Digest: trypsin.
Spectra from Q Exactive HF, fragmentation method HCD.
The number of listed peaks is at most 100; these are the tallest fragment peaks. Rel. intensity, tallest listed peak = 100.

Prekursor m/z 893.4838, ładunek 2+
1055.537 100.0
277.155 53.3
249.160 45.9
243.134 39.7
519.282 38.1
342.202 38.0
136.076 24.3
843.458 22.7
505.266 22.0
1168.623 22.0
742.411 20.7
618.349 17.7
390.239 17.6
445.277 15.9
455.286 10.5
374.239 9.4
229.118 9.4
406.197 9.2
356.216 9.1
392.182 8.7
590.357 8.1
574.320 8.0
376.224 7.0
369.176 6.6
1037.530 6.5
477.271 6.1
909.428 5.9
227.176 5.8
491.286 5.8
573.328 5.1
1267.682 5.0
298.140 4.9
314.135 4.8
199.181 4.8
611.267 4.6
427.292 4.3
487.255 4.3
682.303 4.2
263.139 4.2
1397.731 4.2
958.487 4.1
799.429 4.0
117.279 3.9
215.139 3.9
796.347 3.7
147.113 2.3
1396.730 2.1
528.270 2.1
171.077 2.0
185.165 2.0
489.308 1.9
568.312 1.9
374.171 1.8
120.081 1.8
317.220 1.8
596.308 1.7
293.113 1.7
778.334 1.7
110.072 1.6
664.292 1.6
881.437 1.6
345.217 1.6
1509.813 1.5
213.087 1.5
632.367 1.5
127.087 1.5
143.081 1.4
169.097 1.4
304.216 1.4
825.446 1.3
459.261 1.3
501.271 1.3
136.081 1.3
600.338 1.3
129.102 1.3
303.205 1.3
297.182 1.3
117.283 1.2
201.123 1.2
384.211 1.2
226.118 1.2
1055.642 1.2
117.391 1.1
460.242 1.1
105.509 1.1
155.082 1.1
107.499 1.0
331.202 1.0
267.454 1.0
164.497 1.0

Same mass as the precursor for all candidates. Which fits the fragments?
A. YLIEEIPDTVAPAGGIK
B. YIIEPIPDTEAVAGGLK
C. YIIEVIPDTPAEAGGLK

Candidate C: YIIEVIPDTPAEAGGLK. The number of matched b and y ions is 10 for A, 10 for B and 18 for C.

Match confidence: 99%
Assigned peaks: [(129.102, "y1-H2O"), (136.076, "immonium Y"), (147.113, "y1"), (169.097, "int PA"), (199.181, "int II-CO"), (201.123, "int EV-CO"), (213.087, "int PD"), (215.139, "int IE-CO"), (227.176, "int II"), (229.118, "int EV"), (243.134, "int IE"), (249.160, "a2"), (277.155, "b2"), (298.140, "int PAE"), (314.135, "int PDT"), (317.220, "y3"), (342.202, "int IEV"), (356.216, "int IIE"), (369.176, "int PAEA"), (374.239, "y4"), (390.239, "b3"), (445.277, "y5"), (455.286, "int IIEV"), (491.286, "a4"), (501.271, "b4-H2O"), (519.282, "b4"), (528.270, "y11 2+"), (574.320, "y6"), (590.357, "a5"), (600.338, "b5-H2O"), (611.267, "int PDTPAE"), (618.349, "b5"), (742.411, "y8"), (825.446, "y9-H2O"), (843.458, "y9"), (958.487, "y10"), (1037.530, "y11-H2O"), (1055.537, "y11"), (1168.623, "y12"), (1267.682, "y13"), (1396.730, "y14"), (1509.813, "y15")]